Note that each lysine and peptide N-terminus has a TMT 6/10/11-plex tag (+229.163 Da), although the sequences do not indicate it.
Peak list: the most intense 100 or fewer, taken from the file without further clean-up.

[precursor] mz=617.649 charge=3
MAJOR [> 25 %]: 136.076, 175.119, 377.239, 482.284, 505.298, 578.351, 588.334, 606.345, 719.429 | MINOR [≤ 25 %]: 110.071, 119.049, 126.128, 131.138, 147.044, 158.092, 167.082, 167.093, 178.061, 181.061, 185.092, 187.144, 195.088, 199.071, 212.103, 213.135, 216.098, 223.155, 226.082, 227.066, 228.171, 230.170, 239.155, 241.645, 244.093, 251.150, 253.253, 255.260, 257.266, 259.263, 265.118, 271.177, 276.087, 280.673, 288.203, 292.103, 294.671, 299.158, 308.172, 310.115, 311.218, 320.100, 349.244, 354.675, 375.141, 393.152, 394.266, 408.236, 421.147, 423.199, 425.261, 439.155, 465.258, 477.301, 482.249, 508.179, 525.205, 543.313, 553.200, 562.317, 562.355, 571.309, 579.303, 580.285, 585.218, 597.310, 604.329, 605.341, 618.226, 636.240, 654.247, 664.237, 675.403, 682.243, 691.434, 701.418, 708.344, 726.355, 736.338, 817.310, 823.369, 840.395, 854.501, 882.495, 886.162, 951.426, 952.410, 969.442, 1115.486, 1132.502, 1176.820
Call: FQTLYENEN[Deamidated]GHIR (confidence 0.99)
Molecular formula: C79[13C]4H124N21[15N]O26 | Matched intensity: 80% | Bond coverage: 12 of 12 | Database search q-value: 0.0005 | Order not fixed by the main ion series: none
Assigned peaks:
- y1, 175.119
- y2, 288.203
- y3, 425.261
- y3 2+, 213.135
- y4, 482.284
- y4 2+, 241.645
- y5, 597.310
- y5 2+, 299.158
- y6, 726.355
- y7, 840.395
- y8, 969.442
- y9, 1132.502
- b1, 377.239
- b2, 505.298
- b3, 606.345
- b4, 719.429
- b5, 882.495
- y1-NH3, 158.092
- y2-NH3, 271.177
- y3-NH3, 408.236
- y4-NH3, 465.258
- y5-NH3, 580.285
- y6-H2O, 708.344
- y6-H2O 2+, 354.675
- y7-NH3, 823.369
- y8-H2O, 951.426
- y8-NH3, 952.410
- y9-NH3, 1115.486
- b3-H2O, 588.334
- b4-H2O, 701.418
- a1, 349.244
- a2, 477.301
- a3, 578.351
- a4, 691.434
- a5, 854.501
- int(GH-CO), 167.093
- int(GH), 195.088
- int(EN-CO), 216.098
- int(HI-CO), 223.155
- int(EN-H2O), 226.082
- int(EN), 244.093
- int(HI), 251.150
- int(GHI), 308.172
- int(N[Deamidated]GH), 310.115
- int(N[Deamidated]GHI), 423.199
- int(EN[Deamidated]GH), 439.155
- immonium H, 110.071
- immonium Y, 136.076
- intact tag, 230.170
- tag reporter, 126.128
- tag reporter, 131.138

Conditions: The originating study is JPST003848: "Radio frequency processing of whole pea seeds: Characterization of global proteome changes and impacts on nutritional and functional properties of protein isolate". Source species: Lathyrus oleraceus subsp. oleraceus. The sample: material: seed protein isolate. The digestion used trypsin. The measurements were made on Q Exactive.